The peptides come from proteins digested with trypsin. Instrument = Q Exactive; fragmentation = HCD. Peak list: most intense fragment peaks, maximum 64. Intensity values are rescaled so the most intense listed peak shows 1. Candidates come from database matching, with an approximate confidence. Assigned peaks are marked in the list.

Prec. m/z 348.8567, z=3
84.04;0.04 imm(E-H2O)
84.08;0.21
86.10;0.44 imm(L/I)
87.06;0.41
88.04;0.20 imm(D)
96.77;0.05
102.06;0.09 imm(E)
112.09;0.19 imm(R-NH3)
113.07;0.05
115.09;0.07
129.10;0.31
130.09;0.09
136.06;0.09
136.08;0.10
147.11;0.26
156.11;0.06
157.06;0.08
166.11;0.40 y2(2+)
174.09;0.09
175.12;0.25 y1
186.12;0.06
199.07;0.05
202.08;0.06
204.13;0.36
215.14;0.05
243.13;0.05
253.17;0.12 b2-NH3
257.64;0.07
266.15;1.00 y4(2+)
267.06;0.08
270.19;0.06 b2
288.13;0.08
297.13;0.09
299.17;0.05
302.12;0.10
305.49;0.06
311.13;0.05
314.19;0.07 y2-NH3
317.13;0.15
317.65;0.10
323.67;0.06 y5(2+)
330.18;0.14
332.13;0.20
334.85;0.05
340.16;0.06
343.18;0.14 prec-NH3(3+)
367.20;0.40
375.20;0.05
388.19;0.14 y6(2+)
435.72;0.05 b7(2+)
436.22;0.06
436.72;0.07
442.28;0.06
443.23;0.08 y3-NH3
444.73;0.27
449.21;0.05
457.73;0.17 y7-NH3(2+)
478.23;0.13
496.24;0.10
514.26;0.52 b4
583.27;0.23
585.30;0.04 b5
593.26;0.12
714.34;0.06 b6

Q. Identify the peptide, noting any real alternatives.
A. LREDAERR
Est. probability: 99%

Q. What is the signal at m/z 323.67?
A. The m/z 323.67 peak is y5(2+), meaning the last 5 residues (DAERR), charge 2+.

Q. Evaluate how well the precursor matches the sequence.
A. With a calculated m/z of 348.8563, the error comes to +1.0 ppm.

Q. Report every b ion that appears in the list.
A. b2, b4, b5, b6 and b7.

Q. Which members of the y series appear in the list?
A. y1, y2, y4, y5 and y6.